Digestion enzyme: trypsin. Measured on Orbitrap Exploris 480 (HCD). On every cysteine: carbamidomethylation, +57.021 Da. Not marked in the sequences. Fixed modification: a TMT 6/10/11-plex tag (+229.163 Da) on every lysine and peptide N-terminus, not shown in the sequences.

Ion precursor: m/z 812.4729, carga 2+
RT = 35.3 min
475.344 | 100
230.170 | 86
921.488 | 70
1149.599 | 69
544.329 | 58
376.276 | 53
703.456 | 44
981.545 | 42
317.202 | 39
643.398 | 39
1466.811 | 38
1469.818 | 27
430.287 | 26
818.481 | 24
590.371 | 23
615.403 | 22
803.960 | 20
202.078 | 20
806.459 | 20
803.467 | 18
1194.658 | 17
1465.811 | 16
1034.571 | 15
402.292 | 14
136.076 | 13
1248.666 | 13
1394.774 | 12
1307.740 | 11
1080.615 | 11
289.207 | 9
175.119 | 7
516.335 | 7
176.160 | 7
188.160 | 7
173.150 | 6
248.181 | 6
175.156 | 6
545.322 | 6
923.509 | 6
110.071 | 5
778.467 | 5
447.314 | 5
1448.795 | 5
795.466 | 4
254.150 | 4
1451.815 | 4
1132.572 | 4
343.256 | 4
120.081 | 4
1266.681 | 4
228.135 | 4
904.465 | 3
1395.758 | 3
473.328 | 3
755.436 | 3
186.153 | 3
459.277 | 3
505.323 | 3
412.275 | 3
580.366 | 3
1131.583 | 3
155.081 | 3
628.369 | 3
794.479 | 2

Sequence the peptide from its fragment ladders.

Precursor (2+) at m/z 812.4729: neutral mass 1622.931 Da.

We read the y series from the C-terminus, starting from water plus a proton (19.018):
y1 376.276: +357.258 = K(+229.16)
y2 475.344: +99.068 = V
y3 590.371: +115.027 = D
y4 703.456: +113.085 = L/I
y5 818.481: +115.025 = D
y6 981.545: +163.064 = Y
y7 1080.615: +99.070 = V
y8 1194.658: +114.043 = N
y9 1307.740: +113.082 = L/I
Whole peptide (MH+) minus the last y ion: 316.20 = S with the terminal +229.16

The b ions, taken from the N-terminus, build up from a proton (1.007):
b1 317.202: +316.195 = S with the terminal +229.16
b2 430.287: +113.085 = L/I
b3 544.329: +114.042 = N
b4 643.398: +99.069 = V
b5 806.459: +163.061 = Y
b6 921.488: +115.029 = D
b7 1034.571: +113.083 = L/I
b8 1149.599: +115.028 = D
b9 1248.666: +99.067 = V
Last b ion to whole peptide (MH+, less water): 357.26 = K(+229.16)

Match = SLNVYDIDVK, mass (calc.) = 1622.929 Da. The mass differences alone cannot distinguish L from I.

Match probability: 99%
Interpreted peaks: 376.276 y1 | 475.344 y2 | 590.371 y3 | 703.456 y4 | 818.481 y5 | 981.545 y6 | 1080.615 y7 | 1194.658 y8 | 1307.740 y9 | 317.202 b1 | 430.287 b2 | 544.329 b3 | 643.398 b4 | 806.459 b5 | 921.488 b6 | 1034.571 b7 | 1149.599 b8 | 1248.666 b9 | 412.275 b2-H2O | 904.465 b6-NH3 | 1131.583 b8-H2O | 1132.572 b8-NH3 | 289.207 a1 | 402.292 a2 | 516.335 a3 | 615.403 a4 | 778.467 a5 | 803.467 parent-H2O^2 | 803.960 parent-NH3^2 | 228.135 int(LN) | 136.076 Imm-Y | 230.170 whole tag